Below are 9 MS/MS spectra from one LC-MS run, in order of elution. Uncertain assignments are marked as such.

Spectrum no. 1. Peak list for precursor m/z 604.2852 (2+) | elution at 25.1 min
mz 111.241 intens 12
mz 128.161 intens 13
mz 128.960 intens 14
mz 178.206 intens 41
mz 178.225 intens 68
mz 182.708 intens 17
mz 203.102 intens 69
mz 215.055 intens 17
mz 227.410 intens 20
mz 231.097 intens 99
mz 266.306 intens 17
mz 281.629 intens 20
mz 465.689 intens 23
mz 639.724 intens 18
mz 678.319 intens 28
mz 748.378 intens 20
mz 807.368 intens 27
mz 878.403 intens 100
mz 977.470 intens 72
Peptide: TEVAEC[Carbamidomethyl]K[GG]EK, 80%; or TEVAEC[Carbamidomethyl]KEK[GG], 20%
These differ only in where the modification sits.
Explained peaks (best match):
678.319,y4
807.368,y5
878.403,y6
977.470,y7
231.097,b2
203.102,a2

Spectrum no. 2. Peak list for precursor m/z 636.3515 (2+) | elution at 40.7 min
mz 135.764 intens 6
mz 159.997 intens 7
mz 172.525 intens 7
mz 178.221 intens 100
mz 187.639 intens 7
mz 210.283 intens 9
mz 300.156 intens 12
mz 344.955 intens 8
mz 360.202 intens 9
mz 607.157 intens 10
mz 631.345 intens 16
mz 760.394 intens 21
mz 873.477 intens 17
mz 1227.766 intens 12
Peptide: VAEVLEGK[GG]GAGK, 85%; or VAEVLEGKGAGK[GG], 5%
These differ only in where the modification sits.
Explained peaks (best match):
631.345,y6
760.394,y7
873.477,y8
300.156,b3

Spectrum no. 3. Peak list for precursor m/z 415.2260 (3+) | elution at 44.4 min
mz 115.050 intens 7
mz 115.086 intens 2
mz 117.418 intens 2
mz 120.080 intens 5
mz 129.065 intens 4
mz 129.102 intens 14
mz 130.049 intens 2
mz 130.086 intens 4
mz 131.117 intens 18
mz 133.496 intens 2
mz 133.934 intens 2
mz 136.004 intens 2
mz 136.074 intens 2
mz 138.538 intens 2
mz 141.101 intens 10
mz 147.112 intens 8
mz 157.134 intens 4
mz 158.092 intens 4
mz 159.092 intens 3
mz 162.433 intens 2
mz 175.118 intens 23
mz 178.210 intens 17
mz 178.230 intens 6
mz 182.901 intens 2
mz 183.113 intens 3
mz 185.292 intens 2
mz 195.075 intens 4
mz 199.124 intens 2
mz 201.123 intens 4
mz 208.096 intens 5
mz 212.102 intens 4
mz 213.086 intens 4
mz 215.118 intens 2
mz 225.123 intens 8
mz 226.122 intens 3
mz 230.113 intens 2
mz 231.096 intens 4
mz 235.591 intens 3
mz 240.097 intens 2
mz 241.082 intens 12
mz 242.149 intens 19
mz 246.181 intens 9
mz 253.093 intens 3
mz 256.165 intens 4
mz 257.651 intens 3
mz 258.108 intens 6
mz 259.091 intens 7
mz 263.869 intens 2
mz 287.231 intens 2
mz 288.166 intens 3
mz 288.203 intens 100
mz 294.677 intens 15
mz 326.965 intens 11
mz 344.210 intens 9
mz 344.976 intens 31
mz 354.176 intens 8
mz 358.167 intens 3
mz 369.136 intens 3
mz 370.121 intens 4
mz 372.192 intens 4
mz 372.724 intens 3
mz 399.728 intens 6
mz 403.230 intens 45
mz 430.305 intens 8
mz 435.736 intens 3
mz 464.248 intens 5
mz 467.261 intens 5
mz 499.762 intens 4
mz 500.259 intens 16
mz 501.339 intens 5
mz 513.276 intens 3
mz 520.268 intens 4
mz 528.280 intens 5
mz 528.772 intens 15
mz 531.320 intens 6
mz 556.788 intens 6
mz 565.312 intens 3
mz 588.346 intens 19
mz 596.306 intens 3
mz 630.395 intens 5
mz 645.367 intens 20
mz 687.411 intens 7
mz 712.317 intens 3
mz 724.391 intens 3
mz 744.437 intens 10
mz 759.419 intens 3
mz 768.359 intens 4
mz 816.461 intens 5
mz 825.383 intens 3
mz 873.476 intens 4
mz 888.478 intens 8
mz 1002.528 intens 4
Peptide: LQEEVK[GG]DLR, 99%
Explained peaks:
175.118,y1
288.203,y2
403.230,y3
645.367,y4
744.437,y5
372.724,y5^2+
873.476,y6
1002.528,y7
242.149,b2
158.092,y1-17
556.788,y8-18^2+
225.123,b2-17

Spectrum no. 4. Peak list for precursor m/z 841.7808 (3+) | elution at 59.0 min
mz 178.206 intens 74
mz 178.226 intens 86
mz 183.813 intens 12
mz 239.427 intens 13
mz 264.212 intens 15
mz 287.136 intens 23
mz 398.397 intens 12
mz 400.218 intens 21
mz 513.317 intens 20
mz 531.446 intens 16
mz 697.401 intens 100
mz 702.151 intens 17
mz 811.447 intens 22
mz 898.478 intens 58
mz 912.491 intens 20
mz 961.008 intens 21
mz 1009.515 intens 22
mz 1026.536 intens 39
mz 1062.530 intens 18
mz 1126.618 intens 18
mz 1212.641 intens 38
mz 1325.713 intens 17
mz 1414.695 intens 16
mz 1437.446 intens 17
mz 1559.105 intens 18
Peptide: ASQLSVQQNK[GG]LSVQSNPSPQLR, 90%
Explained peaks:
513.317,y4
697.401,y6
811.447,y7
898.478,y8
1026.536,y9
1212.641,y11
1325.713,y12
287.136,b3
400.218,b4
1009.515,y9-17
961.008,y16-17^2+

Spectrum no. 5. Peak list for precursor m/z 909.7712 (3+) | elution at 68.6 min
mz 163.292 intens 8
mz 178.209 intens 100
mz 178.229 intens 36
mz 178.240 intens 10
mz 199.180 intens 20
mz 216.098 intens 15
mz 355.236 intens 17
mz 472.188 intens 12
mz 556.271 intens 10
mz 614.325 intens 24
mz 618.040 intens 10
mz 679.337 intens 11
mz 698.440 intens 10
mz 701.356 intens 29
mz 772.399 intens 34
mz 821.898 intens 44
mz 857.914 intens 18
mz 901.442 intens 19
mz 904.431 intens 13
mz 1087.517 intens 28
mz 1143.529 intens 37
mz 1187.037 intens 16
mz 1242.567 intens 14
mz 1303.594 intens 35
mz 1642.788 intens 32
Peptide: LLQSPC[Carbamidomethyl]VDTAPK[GG]SEWEASPGGLDR, 90%
Explained peaks:
614.325,y6
701.356,y7
772.399,y8
901.442,y9
1087.517,y10
1303.594,y12
1642.788,y14
821.898,y14^2+
1143.529,y20^2+
1187.037,y21^2+
355.236,b3
1242.567,y22-17^2+
199.180,a2
216.098,internal QS
472.188,internal PC[Carbamidomethyl]VD
556.271,internal PK[GG]SE

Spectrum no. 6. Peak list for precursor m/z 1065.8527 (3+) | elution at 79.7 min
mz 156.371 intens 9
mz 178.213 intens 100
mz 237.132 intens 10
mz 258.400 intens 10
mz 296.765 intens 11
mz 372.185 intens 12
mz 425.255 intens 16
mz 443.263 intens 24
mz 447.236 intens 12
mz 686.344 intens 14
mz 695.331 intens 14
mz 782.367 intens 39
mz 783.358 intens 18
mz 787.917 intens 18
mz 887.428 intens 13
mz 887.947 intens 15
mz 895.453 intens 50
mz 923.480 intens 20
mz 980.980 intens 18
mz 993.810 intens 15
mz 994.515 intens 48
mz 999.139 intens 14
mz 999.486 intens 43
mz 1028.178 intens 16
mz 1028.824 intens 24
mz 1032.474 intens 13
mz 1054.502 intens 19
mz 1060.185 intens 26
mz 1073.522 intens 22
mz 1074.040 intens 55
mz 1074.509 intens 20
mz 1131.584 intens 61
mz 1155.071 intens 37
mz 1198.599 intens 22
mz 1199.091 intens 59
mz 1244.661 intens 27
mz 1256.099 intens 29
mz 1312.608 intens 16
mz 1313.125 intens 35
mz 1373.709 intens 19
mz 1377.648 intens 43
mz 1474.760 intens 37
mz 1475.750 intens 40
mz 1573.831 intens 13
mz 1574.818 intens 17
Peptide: LSK[GG]ENNSYSVDAAEVTELHVISYEVER, 99%
Explained peaks:
695.331,y5
782.367,y6
895.453,y7
994.515,y8
1131.584,y9
1244.661,y10
1373.709,y11
1474.760,y12
1573.831,y13
1073.522,y19^2+
1155.071,y20^2+
1198.599,y21^2+
1312.608,y23^2+
443.263,b3
686.344,b5
887.428,b7
425.255,b3-18
783.358,b6-17
1032.474,b8-18
1199.091,b21-17^2+
1060.185,prec-17^3+
372.185,internal K[GG]E

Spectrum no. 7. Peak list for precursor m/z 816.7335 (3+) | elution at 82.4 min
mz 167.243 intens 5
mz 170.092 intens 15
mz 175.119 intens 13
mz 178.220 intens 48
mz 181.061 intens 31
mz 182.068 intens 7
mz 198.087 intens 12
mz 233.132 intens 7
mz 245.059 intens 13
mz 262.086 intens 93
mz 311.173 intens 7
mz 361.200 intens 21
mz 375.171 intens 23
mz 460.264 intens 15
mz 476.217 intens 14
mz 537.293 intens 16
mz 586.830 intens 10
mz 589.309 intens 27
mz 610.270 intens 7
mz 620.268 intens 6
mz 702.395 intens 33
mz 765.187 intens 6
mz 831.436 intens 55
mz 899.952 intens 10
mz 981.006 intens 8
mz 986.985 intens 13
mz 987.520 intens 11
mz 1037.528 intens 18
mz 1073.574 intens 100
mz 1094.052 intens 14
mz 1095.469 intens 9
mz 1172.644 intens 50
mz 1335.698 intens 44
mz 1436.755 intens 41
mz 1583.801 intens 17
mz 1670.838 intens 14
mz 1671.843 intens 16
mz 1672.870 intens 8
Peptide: NM[Oxidation]LTSSGASFTYVK[GG]EIEVWR, 99%
Explained peaks:
175.119,y1
361.200,y2
460.264,y3
589.309,y4
702.395,y5
831.436,y6
1073.574,y7
537.293,y7^2+
1172.644,y8
586.830,y8^2+
1335.698,y9
1436.755,y10
1583.801,y11
1670.838,y12
899.952,y14^2+
986.985,y16^2+
1037.528,y17^2+
1094.052,y18^2+
262.086,b2
375.171,b3
476.217,b4
198.087,b2-64
245.059,b2-17
311.173,b3-64
1095.469,b11-18
1671.843,y12 isotope

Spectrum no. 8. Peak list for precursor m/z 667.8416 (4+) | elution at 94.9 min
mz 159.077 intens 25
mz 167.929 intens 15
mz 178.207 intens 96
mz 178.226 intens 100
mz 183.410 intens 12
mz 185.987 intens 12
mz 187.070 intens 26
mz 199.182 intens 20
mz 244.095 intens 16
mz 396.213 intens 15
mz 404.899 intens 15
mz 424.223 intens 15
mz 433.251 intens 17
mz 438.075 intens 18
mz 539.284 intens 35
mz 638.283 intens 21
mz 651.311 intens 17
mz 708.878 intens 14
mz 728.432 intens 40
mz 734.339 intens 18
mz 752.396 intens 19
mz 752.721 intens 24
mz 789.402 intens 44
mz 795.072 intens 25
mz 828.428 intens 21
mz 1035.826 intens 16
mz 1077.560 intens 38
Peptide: DAVQDFLHEIYFLPDHPELK[GG]K, 85%; or DAVQDFLHEIYFLPDHPELKK[GG], 5%
These differ only in where the modification sits.
Explained peaks (best match):
728.432,y5
433.251,y6^2+
1077.560,y8
539.284,y8^2+
752.396,y17^3+
795.072,y18^3+
187.070,b2
159.077,a2
424.223,internal IYF

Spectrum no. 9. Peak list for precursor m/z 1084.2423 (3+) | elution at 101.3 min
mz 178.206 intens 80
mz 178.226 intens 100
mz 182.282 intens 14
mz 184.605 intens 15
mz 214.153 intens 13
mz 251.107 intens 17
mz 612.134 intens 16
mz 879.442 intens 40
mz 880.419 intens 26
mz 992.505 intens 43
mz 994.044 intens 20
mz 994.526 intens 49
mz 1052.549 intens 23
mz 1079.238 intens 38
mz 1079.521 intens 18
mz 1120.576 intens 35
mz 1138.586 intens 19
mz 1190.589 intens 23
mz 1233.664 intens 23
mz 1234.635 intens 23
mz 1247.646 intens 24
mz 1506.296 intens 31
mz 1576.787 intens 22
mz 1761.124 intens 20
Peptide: QLFK[GG]ELYIDPSKVDNLLQLGFTAQEAR, 45%; or QLFKELYIDPSK[GG]VDNLLQLGFTAQEAR, 10%
These differ only in where the modification sits.
Explained peaks (best match):
879.442,y8
992.505,y9
1120.576,y10
1233.664,y11
994.044,y18^2+
1247.646,b9-17
214.153,a2

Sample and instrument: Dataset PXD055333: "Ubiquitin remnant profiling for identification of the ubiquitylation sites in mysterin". The sample is from Homo sapiens. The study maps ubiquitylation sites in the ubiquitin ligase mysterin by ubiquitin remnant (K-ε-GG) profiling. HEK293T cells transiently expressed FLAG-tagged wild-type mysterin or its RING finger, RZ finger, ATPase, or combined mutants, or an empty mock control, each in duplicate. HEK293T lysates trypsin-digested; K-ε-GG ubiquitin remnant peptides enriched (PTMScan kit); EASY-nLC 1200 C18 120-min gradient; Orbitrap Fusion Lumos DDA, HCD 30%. The enzyme used for digestion was trypsin. Fragment spectra were generated by HCD and measured on Orbitrap Fusion Lumos.